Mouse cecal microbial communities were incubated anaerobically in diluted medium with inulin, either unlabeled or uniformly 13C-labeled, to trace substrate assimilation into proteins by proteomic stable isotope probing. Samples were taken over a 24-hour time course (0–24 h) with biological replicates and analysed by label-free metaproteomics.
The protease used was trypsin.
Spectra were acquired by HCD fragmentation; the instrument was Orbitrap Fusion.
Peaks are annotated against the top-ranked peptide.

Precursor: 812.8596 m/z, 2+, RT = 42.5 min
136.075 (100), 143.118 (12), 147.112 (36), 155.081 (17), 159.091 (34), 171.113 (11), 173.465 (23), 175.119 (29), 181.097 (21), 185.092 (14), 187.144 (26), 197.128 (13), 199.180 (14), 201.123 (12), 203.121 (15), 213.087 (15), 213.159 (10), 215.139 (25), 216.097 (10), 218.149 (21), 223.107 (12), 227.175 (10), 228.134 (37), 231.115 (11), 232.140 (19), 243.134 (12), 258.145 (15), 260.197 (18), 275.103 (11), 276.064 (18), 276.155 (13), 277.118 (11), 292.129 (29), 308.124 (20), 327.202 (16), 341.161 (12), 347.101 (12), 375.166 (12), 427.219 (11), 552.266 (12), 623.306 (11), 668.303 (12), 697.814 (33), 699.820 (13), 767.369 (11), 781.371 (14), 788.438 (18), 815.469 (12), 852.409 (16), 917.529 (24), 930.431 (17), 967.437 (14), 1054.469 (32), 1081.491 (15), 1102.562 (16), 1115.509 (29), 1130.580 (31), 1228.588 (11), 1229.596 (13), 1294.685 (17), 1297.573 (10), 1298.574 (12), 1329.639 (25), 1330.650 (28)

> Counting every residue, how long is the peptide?
Residues: 15.

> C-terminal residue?
Lysine (K)

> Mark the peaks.
147.11 = y1; 159.09 = immonium W; 697.81 = y13(2+); 1054.47 = y10; 852.41 = y8; 213.09 = b2-H2O; 258.15 = y2-H2O; 781.37 = y7; 967.44 = y9; 276.16 = y2; 1298.57 = y12 M+1; 552.27 = y4; 341.16 = int PGW; 623.31 = y5; 1297.57 = y12

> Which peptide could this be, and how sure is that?
ETPGWSDAGTAFEEK, secure, 99%

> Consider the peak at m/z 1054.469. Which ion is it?
The peak at m/z 1054.469 is assigned to y10, which represents the last 10 residues (SDAGTAFEEK), charge 1+.

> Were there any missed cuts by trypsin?
No.

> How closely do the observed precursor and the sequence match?
With a calculated m/z of 812.8599, the error comes to -0.4 ppm.

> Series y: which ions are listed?
y1, y2, y4, y5, y7, y8, y9, y10, y12 and y13.